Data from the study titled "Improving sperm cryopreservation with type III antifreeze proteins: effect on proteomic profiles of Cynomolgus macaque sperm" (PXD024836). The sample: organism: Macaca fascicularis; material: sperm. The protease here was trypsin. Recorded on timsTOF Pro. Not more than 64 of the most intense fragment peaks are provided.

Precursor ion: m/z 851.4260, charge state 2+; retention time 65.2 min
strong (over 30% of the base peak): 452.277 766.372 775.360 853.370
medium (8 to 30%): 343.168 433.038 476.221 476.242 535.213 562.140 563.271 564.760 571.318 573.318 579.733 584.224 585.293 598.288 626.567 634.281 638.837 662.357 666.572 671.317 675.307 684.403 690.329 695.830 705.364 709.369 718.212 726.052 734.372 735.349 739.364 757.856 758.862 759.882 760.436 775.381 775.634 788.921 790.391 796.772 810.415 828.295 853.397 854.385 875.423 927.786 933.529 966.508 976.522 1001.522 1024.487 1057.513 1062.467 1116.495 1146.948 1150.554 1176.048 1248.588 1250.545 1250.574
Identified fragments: 476.22: y3 +WDR | 775.38: y6 +GEL | 1250.57: y10 | 766.37: y13(2+) +PAI | 757.86: y13-NH3(2+) | 810.42: b8-H2O | 966.51: b10-H2O
Top candidate: GLPAITQM(+15.99)VGELWDR (prob. 90%)
Formula: C75H120N20O23S; Calculated monoisotopic mass: 1700.8556 Da; Mass error: -10.7 ppm; Intensity explained: 20%; Bond coverage: 4 of 14; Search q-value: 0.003; Observed mass: 1700.837 Da; Order taken from the database: G1-L2, P3-I5, T6-V9, G10-L12, W13-R15